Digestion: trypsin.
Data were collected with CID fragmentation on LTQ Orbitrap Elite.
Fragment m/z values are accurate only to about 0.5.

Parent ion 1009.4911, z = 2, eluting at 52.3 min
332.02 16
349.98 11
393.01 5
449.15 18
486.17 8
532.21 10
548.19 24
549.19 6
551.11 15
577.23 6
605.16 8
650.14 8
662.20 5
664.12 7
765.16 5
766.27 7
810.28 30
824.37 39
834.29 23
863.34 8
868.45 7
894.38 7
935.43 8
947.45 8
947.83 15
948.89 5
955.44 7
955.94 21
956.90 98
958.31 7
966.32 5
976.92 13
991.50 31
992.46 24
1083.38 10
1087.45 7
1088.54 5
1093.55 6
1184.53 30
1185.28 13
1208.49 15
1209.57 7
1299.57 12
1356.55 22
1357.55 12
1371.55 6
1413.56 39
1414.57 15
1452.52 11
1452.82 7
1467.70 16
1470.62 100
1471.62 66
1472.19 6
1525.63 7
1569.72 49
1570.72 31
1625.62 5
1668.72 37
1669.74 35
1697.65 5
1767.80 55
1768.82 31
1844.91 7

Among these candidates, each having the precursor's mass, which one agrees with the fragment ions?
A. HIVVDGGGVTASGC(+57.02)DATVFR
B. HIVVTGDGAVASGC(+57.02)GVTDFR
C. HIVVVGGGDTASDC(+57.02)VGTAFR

Select C (HIVVVGGGDTASDC(+57.02)VGTAFR). Matched b and y ions per candidate: 11 for A, 5 for B and 24 for C.

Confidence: confident, 99%
Peak labels: b3-H2O (332.02), b3 (349.98), y3 (393.01), b4 (449.15), b5 (548.19), b5 isotope (549.19), y5 (551.11), a6 (577.23), b7 (662.20), y7 (810.28), b9 (834.29), b10 (935.43), y10 (1083.38), b12 (1093.55), y11 (1184.53), b13 (1208.49), b13 isotope (1209.57), y12 (1299.57), y13 (1356.55), y13 isotope (1357.55), y14 (1413.56), y14 isotope (1414.57), y15-H2O (1452.52), b15 (1467.70), y15 (1470.62), y15 isotope (1471.62), y16 (1569.72), y16 isotope (1570.72), b17 (1625.62), y17 (1668.72), y17 isotope (1669.74), y18 (1767.80), y18 isotope (1768.82)